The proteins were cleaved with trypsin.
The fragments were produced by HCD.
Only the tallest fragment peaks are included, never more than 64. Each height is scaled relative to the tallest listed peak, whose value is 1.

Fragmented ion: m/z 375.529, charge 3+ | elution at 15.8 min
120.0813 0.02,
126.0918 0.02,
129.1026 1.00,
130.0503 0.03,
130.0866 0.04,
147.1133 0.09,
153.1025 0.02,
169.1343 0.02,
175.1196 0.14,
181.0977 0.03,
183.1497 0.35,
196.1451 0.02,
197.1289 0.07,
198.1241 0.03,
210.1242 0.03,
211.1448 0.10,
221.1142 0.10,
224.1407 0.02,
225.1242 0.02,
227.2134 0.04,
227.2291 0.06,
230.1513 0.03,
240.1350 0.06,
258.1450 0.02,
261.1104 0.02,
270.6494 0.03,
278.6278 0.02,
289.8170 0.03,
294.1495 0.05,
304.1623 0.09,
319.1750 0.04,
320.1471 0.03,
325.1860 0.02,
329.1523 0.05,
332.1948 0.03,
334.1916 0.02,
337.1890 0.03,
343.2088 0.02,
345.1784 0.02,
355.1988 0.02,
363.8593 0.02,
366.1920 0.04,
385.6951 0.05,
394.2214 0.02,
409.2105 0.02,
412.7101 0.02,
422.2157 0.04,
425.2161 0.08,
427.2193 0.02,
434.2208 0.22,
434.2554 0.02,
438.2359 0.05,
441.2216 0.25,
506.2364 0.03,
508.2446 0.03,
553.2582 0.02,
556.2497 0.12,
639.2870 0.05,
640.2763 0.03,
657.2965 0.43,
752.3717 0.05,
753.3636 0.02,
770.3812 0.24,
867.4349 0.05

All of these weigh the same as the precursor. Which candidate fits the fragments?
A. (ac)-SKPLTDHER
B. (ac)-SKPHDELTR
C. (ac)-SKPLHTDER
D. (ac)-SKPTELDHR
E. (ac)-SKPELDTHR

Chosen: A ((ac)-SKPLTDHER).

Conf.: almost certain
Assignments: 130.0503 b1 | 175.1196 y1 | 183.1497 int. PL-28 | 211.1448 int. PL | 221.1142 y3^2 | 230.1513 a2 | 240.1350 b2-18 | 258.1450 b2 | 278.6278 y4^2 | 289.8170 y7^3 | 304.1623 y2 | 320.1471 y5-18^2 | 329.1523 y5^2 | 337.1890 b3-18 | 355.1988 b3 | 385.6951 y6^2 | 425.2161 y7-18^2 | 427.2193 int. PLTD | 434.2208 y7^2 | 441.2216 y3 | 556.2497 y4 | 639.2870 y5-18 | 640.2763 y5-17 | 657.2965 y5 | 752.3717 y6-18 | 770.3812 y6 | 867.4349 y7